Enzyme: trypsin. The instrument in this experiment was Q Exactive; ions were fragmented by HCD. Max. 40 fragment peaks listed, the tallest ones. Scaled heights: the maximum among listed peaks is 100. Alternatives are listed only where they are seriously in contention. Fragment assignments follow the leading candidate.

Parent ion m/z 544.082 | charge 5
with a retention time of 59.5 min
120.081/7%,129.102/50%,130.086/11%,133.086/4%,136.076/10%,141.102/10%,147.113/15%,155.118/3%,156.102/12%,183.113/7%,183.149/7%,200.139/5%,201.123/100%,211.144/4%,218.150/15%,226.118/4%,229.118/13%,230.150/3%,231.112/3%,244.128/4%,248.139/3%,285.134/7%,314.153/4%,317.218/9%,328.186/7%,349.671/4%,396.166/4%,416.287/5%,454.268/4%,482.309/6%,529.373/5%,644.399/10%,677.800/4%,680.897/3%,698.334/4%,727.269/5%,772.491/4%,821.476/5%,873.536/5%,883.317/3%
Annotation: {"y1 +K": 147.113, "y2 +A": 218.150, "y3 +V": 317.218, "y4 +V": 416.287, "y5 +L": 529.373, "y6 +D": 644.399, "y7 +K": 772.491, "y8 +T": 873.536, "y12(2+)": 680.897, "y12(3+)": 454.268, "b2 +DI": 229.118, "y1-H2O": 129.102, "y1-NH3": 130.086, "y2-H2O": 200.139, "a2": 201.123, "int PL-CO": 183.149, "int PL": 211.144, "int TK": 230.150, "int KD": 244.128, "int FH": 285.134, "int DLV": 328.186, "imm(F)": 120.081}
Plausible peptides: {"DIQFHTDDSSPLKDIMTKDLVVAK": "highly likely, 90%"}
PTMs: none
Formula: C119H194N30O40S
Bonds covered: 10 of 23
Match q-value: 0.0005
Stretches of unproven order: D1-I2, Q3-L12, K13-M16